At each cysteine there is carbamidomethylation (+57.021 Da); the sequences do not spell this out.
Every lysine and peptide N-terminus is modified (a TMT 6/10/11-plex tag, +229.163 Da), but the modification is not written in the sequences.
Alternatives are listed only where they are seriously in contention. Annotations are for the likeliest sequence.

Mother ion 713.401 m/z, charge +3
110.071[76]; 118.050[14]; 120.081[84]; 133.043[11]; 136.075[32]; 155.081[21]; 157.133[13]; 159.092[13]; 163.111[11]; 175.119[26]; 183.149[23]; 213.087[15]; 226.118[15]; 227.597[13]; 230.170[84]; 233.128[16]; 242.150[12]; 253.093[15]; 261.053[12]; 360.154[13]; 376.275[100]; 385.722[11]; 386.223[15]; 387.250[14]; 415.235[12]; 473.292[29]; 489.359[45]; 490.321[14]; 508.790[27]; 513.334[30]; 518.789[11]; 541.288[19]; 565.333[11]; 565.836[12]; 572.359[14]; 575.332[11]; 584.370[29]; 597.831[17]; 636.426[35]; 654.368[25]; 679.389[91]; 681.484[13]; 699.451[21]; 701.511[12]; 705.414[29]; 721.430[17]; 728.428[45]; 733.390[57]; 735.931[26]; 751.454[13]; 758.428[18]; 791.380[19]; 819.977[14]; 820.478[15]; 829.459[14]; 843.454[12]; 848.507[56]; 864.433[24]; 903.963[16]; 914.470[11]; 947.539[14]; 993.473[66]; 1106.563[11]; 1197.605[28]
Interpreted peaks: 120.081: Imm-F; 230.170: cleaved tag; 360.154: internal PDF; 376.275: y1; 489.359: y2; 636.426: y3; 733.390: b5; 751.454: y4; 848.507: y5; 864.433: b6; 993.473: b7; 1106.563: b8
Peptide: TSISDMELALPDFLK
ID confidence: 0.99
Modifications: only the fixed ones
Theoretical neutral mass: 2137.1746 Da
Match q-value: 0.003
Source protein: Cartilage-associated protein (Crtap, Q9CYD3)
Residues: 223-237
Taxon: Mus musculus
Observed mass: 2137.181 Da
Order taken from the database: T1-D5, A9-L10

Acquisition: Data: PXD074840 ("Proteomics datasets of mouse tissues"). The sample was sourced from Mus musculus. Sample conditions: strain: C57BL/6N; sex: male and female mixed in TMT set. The proteins had been digested by trypsin. Spectra from Orbitrap Exploris 240, fragmentation method HCD.